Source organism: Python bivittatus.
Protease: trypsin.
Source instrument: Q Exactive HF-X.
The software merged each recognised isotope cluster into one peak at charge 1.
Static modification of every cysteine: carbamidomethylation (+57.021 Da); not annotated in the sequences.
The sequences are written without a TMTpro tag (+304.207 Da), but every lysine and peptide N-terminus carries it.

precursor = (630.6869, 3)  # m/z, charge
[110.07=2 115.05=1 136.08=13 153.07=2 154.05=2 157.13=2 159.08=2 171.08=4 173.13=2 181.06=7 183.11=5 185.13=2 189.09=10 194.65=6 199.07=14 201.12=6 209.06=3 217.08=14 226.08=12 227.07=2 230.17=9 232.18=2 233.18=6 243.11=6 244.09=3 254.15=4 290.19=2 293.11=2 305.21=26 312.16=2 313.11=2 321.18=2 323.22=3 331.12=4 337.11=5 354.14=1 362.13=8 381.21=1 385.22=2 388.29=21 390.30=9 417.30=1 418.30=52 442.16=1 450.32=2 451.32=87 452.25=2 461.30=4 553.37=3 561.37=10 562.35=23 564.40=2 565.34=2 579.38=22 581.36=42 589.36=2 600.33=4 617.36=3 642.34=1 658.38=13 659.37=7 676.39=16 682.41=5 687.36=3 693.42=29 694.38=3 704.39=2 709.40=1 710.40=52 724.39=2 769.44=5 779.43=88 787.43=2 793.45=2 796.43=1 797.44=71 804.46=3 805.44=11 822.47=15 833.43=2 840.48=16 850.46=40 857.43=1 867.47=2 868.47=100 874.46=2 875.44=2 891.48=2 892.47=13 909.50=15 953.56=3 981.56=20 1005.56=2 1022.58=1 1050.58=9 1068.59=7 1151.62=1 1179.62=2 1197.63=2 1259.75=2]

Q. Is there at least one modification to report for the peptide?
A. None.

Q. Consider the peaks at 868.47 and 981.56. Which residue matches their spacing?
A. The residue mass of leucine or isoleucine (L/I) is 113.08, which matches the gap of 113.09.

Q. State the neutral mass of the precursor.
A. In daltons, 1889.039, from (m/z − 1.00728) × 3.

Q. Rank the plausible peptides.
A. LYESALSENQK, firm

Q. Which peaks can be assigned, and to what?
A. 451.32 -> y1, 579.38 -> y2, 290.19 -> y2^2, 693.42 -> y3, 822.47 -> y4, 909.50 -> y5, 1022.58 -> y6, 418.30 -> b1, 581.36 -> b2, 710.40 -> b3, 797.44 -> b4, 868.47 -> b5, 981.56 -> b6, 1068.59 -> b7, 1197.63 -> b8, 561.37 -> y2-H2O, 562.35 -> y2-NH3, 676.39 -> y3-NH3, 804.46 -> y4-H2O, 805.44 -> y4-NH3, 891.48 -> y5-H2O, 892.47 -> y5-NH3, 1005.56 -> y6-NH3, 779.43 -> b4-H2O, 850.46 -> b5-H2O, 1050.58 -> b7-H2O, 1179.62 -> b8-H2O, 390.30 -> a1, 553.37 -> a2, 682.41 -> a3, 769.44 -> a4, 840.48 -> a5, 953.56 -> a6, 157.13 -> internal AL-CO, 159.08 -> internal SA, 173.13 -> internal LS-CO, 183.11 -> internal LS-H2O, 185.13 -> internal AL, 189.09 -> internal ES-CO, 199.07 -> internal ES-H2O, 201.12 -> internal LS, 217.08 -> internal ES, 226.08 -> internal EN-H2O, 243.11 -> internal NQ, 244.09 -> internal EN, 293.11 -> internal YE, 313.11 -> internal SEN-H2O, 331.12 -> internal SEN, 136.08 -> Imm-Y, 305.21 -> whole tag

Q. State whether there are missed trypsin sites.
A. Missed cleavages: none.

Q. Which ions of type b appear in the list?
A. b1, b2, b3, b4, b5, b6, b7 and b8.